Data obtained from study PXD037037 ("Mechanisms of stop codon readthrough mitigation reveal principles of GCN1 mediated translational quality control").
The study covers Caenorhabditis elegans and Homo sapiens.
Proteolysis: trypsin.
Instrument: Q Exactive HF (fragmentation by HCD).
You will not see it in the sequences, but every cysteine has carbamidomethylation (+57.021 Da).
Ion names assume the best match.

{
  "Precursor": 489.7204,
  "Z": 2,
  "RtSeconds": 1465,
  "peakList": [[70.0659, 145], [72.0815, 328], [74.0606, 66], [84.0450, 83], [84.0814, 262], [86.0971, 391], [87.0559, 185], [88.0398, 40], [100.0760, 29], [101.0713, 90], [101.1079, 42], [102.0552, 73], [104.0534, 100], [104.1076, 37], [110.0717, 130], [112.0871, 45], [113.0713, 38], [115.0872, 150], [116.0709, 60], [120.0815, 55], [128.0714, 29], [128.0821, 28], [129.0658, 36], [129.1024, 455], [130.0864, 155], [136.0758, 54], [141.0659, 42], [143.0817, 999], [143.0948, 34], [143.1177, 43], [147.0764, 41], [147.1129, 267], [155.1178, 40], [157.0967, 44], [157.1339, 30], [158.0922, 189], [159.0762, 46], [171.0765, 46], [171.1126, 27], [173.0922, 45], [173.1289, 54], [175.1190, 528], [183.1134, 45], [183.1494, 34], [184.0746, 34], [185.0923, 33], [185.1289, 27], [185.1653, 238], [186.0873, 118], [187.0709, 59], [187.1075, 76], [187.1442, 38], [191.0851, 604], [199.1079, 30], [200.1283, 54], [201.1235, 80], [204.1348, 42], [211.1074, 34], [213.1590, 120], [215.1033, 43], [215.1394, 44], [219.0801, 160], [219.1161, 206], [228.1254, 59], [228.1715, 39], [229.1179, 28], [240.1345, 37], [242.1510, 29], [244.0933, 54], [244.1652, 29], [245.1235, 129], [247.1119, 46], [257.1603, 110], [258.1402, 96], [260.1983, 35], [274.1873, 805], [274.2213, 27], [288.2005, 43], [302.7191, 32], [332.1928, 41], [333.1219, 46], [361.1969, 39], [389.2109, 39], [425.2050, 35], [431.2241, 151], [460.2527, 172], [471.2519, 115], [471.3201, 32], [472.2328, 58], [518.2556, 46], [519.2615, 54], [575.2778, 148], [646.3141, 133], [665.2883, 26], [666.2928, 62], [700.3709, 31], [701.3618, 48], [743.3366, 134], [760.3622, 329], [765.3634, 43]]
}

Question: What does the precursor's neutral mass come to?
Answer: A neutral mass of 977.426 Da follows from (m/z − 1.00728) × 2.

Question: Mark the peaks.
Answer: 72.0815 is immonium V; 87.0559 is immonium N; 88.0398 is immonium D; 104.0534 is immonium M; 112.0871 is immonium R-NH3; 158.0922 is y1-NH3; 175.1190 is y1; 191.0851 is a2; 219.0801 is b2; 257.1603 is y2-NH3; 274.1873 is y2; 333.1219 is b3; 389.2109 is y3; 460.2527 is y4; 575.2778 is y5; 646.3141 is y6; 743.3366 is y7-NH3; 760.3622 is y7

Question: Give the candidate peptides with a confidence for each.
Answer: {"SMNADADVR": "confident"}

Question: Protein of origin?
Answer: Laminin-like protein epi-1 (epi-1, Q21313, Caenorhabditis elegans), residues 1692 to 1700.

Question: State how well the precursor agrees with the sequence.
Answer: The calculated m/z equals 489.7191; accordingly, the error equals +2.7 ppm.

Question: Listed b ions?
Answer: b2 and b3.